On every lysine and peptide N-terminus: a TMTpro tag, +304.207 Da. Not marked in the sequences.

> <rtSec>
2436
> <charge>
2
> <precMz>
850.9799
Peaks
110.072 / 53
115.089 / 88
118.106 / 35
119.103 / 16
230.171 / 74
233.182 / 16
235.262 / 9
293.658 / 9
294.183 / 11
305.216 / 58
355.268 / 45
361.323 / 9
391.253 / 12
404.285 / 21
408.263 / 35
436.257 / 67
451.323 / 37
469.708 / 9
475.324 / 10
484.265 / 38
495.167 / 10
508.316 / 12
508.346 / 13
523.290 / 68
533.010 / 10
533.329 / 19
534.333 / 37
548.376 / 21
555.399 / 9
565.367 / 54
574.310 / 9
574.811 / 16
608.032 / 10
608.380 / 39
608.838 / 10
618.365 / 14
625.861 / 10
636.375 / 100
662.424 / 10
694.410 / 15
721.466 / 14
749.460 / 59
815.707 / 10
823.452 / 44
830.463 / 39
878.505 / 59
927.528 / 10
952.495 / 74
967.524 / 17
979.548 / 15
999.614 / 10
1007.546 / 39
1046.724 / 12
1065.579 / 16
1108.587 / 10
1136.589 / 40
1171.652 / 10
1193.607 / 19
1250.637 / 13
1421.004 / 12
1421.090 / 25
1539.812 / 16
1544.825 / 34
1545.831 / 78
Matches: {"MSLIEEEGGK": 0.99}
Formula: C61[13C]14H127N13[15N]4O24S
Calculated mass: 1699.9312 Da
Precursor error: +8.3 ppm
Matched intensity: 50%
Source protein: Glycogen phosphorylase, liver form (Pygl, Q9ET01)
Location: 429-438
Species: Mus musculus
Stretches of unproven order: none
Peaks accounted for: 636.38 b3; 952.50 y6; 523.29 b2; 436.26 b1; 878.51 b5; 749.46 b4; 305.22 cleaved tag; 565.37 y3; 823.45 y5; 1136.59 b7; 608.38 a3; 1007.55 b6; 451.32 y1; 408.26 a1; 1193.61 b8; 1065.58 y7; 979.55 a6; 694.41 y4; 721.47 a4; 618.37 b3-18; 508.35 y2; 1250.64 b9; 1108.59 a7

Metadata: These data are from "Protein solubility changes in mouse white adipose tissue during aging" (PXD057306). Source organism: Mus musculus. Sample conditions: run type: fraction series; material: white adipose tissue; fraction: basic pH reverse phase fraction 26. Digestion protease: trypsin. MS/MS on Q Exactive HF, fragmentation by HCD.